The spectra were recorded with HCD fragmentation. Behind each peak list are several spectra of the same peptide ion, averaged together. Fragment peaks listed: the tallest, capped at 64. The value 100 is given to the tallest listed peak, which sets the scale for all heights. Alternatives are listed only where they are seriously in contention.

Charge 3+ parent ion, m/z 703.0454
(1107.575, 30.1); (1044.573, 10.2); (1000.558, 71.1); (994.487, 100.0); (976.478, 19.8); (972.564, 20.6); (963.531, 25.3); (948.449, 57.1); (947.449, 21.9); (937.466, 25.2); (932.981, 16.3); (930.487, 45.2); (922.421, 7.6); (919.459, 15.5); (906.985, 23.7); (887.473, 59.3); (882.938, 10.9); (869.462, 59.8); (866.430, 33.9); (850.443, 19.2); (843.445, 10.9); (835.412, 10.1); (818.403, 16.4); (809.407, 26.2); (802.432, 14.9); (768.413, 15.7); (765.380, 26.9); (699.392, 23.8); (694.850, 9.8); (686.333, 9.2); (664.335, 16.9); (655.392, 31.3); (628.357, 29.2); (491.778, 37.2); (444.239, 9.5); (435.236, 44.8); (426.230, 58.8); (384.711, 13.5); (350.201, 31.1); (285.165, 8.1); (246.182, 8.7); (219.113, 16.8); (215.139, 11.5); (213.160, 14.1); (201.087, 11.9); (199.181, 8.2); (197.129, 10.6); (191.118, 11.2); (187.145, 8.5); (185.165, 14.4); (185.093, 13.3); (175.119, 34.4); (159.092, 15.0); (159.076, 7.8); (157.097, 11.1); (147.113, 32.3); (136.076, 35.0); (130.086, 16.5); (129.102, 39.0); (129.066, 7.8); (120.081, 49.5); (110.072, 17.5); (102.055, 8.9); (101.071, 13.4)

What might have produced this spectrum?
RQPFVASTLLGATTM[+15.9949]EQLK
Confidence in the match: high

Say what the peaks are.
y9 (994.487) | b9 (1000.558) | b8-H2O (869.462) | b8 (887.473) | F immonium (120.081) | y9-CH4SO (930.487) | b8-H2O^2 (435.236) | y1-H2O (129.102) | b9-H2O^2 (491.778) | y7 (866.430) | y1 (147.113) | b6^2 (350.201) | y10 (1107.575) | b5 (628.357) | y6 (765.380) | y8 (937.466) | b6 (699.392) | a9 (972.564) | y9-H2O (976.478) | y5 (664.335) | y1-NH3 (130.086) | b7-H2O (768.413) | y8-H2O (919.459) | y7-CH4SO (802.432) | b7-H2O^2 (384.711) | Q immonium (101.071) | internal-TL (215.139) | internal-TL-H2O (197.129) | b8^2 (444.239) | E immonium (102.055) | internal-TL-CO (187.145) | b2 (285.165) | internal-AS (159.076) | internal-GA (129.066)